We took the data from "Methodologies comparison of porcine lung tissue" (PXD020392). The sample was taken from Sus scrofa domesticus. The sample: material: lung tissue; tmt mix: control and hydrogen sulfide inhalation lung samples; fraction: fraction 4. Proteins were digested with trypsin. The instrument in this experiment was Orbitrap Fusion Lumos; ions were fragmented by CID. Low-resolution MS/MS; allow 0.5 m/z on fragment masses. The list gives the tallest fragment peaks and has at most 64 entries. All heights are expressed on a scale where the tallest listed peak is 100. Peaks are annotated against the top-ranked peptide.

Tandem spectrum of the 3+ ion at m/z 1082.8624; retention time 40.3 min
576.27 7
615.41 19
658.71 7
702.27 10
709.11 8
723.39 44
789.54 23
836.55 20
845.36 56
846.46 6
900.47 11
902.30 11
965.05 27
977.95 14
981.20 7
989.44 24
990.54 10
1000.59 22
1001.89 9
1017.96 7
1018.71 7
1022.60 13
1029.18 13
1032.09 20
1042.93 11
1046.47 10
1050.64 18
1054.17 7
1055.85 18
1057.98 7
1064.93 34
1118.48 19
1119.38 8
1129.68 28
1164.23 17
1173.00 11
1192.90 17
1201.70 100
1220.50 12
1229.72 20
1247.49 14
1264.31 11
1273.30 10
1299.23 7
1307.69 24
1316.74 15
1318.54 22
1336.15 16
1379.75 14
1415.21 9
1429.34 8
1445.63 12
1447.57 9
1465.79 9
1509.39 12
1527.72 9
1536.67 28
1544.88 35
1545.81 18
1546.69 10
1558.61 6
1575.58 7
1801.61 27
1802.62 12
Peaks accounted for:
ion	m/z
y6	702.27
y8 +LS	902.30
y9 +S	989.44
y10 +E	1118.48
y11 +E	1247.49
y12 +A	1318.54
y13 +E	1447.57
y14 +Q	1575.58
y16 +PE	1801.61
y19++ +K[TMT6plex]NE	1201.70
y22++ +GPD	1336.15
y23++ +S	1379.75
y24++ +A	1415.21
y25++ +T	1465.79
b4	576.27
b7 +GPD	845.36
b9++ +K[TMT6plex]N	658.71
b10 +E	1445.63
b10++	723.39
b12++ +PE	836.55
b13++ +Q	900.47
b14++ +E	965.05
b15++ +A	1000.59
b16++ +E	1064.93
b17++ +E	1129.68
b18++ +S	1173.00
b19++ +L	1229.72
b20++ +S	1273.30
b23++ +SPQ	1429.34
b25++ +SQ	1536.67
y14-NH3	1558.61
b18-H2O++	1164.23
b19-H2O++	1220.50
b25-H2O++	1527.72
y21++ or b21-H2O++	1307.69
b21++ or b9	1316.74
b7 iso1	846.46
y9 iso1	990.54
y10 iso1	1119.38
y16 iso1	1802.62
Candidates, best first:
#1 [TMT6plex]-STASGPDK[TMT6plex]NEPEQEAEESLSSPQSQR, almost certain, 99%
Chemical formula: C127[13C]8H218N36[15N]2O54
Mass error: -1.1 ppm
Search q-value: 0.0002
Measured neutral mass: 3245.565 Da